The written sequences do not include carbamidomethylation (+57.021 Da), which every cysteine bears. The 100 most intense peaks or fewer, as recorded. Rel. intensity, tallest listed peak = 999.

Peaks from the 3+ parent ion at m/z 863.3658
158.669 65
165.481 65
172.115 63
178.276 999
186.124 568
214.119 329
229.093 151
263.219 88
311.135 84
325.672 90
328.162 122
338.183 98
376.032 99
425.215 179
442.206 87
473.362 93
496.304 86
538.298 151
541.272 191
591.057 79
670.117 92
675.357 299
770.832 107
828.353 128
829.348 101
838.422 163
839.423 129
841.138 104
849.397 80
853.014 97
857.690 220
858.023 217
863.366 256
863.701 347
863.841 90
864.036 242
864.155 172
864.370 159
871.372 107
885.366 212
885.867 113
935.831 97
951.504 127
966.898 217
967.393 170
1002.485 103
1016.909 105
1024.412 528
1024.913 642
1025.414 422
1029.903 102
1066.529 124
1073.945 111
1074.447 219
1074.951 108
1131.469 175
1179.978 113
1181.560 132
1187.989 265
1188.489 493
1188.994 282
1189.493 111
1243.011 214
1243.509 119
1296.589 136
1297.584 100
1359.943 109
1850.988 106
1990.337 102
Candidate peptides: {"NVNNVDYDNDEDDDIYHLSYR": "99%"}
Modifications: none
Elemental formula: C109H154N30O44
Theoretical neutral mass: 2587.0735 Da
Share of listed intensity explained: 68%
Bonds covered: 16 of 20
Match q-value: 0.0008
Protein: Chromosome segregation in meiosis protein 3 (CSM3, Q04659)
Protein's organism: Saccharomyces cerevisiae
Precursor neutral mass: 2587.076 Da
Residues whose order the peaks leave open: N1-V2, D8-N9, D10-E11, Y20-R21
Peak annotations: 338.183 is y2, 425.215 is y3, 538.298 is y4, 675.357 is y5, 838.422 is y6, 951.504 is y7, 1066.529 is y8, 1181.560 is y9, 1296.589 is y10, 770.832 is y12^2, 885.366 is y14^2, 966.898 is y15^2, 1024.412 is y16^2, 1073.945 is y17^2, 1187.989 is y19^2, 214.119 is b2, 328.162 is b3, 442.206 is b4, 541.272 is b5, 311.135 is b3-17, 186.124 is a2, 857.690 is precursor-17^3, 863.366 is precursor^3, 229.093 is internal-NN, 839.423 is y6 M+1, 858.023 is precursor-17^3 M+1, 863.701 is precursor^3 M+1, 864.036 is precursor^3 M+2, 864.370 is precursor^3 M+3, 885.867 is y14^2 M+1, 967.393 is y15^2 M+1, 1024.913 is y16^2 M+1, 1025.414 is y16^2 M+2, 1074.447 is y17^2 M+1, 1074.951 is y17^2 M+2, 1188.489 is y19^2 M+1, 1188.994 is y19^2 M+2, 1189.493 is y19^2 M+3, 1297.584 is y10 M+1

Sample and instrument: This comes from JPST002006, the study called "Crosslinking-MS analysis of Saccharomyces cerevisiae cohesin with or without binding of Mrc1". Species of origin: Saccharomyces cerevisiae. Conditions of this sample: material: purified proteins (cohesin, Tof1-Csm3, Chl1); treatment: with Mrc1; extract: size exclusion chromatography crosslink enrichment; fraction: SEC fraction 7. The proteins were cleaved with trypsin. Mass spectrometer: Orbitrap Fusion Lumos.